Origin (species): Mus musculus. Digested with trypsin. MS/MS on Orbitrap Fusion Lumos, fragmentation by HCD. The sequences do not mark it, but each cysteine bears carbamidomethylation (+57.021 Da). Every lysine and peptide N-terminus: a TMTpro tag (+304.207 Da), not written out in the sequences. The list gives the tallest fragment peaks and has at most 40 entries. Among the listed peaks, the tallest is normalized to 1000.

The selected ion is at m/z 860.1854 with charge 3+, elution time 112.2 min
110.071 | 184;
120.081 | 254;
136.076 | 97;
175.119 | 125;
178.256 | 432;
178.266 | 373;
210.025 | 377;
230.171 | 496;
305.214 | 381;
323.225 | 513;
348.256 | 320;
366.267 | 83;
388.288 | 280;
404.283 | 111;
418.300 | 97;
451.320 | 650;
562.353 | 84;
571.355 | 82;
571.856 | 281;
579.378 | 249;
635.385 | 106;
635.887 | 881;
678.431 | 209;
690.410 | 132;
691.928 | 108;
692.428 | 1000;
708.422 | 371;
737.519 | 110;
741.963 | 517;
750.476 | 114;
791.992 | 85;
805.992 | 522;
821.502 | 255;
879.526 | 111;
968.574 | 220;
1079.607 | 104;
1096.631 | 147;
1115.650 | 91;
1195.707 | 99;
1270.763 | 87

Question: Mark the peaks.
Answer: 451.320 is y1; 579.378 is y2; 708.422 is y3; 821.502 is y4; 968.574 is y5; 1096.631 is y6; 1195.707 is y7; 737.519 is b1; 571.856 is b4++; 1270.763 is b5; 635.887 is b5++; 692.428 is b6++; 741.963 is b7++; 805.992 is b8++; 879.526 is b9++; 562.353 is y2-NH3; 690.410 is y3-H2O; 1079.607 is y6-NH3; 120.081 is immonium F; 136.076 is immonium Y; 305.214 is intact tag

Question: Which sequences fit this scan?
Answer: KLYEQLVQFIEQK, probability 99%

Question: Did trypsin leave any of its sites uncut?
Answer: Yes, 1: after K1.